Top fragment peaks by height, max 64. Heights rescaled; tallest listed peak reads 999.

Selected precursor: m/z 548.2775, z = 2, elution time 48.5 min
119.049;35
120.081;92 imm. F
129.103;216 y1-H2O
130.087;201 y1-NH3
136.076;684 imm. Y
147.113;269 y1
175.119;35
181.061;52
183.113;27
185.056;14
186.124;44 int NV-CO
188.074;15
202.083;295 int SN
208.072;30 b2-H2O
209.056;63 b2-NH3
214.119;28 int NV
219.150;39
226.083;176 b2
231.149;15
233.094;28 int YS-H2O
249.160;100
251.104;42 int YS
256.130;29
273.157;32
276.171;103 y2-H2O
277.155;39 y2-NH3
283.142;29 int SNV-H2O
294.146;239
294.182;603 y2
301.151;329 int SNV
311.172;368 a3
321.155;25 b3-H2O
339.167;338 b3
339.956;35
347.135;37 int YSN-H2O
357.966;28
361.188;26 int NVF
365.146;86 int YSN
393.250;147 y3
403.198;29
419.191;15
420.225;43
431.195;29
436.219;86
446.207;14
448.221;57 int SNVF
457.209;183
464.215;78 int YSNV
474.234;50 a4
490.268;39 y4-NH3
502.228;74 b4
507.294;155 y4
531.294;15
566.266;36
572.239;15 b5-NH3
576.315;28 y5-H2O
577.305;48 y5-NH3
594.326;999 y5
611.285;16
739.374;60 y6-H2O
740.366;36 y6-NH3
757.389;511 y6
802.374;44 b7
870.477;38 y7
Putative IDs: {"(pyro)-QNLYSNVFK": "very high, 99%"}
Modifications: cyclisation to pyroglutamate on the N-terminus; Intensity explained: 85%; Bond coverage: 7 of 8; Protein: C3a anaphylatoxin chemotactic receptor (C3AR1, Q16581); Position in protein: 252-260; Taxon: Homo sapiens

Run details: Sample origin: Homo sapiens. Which fragmentation method? HCD.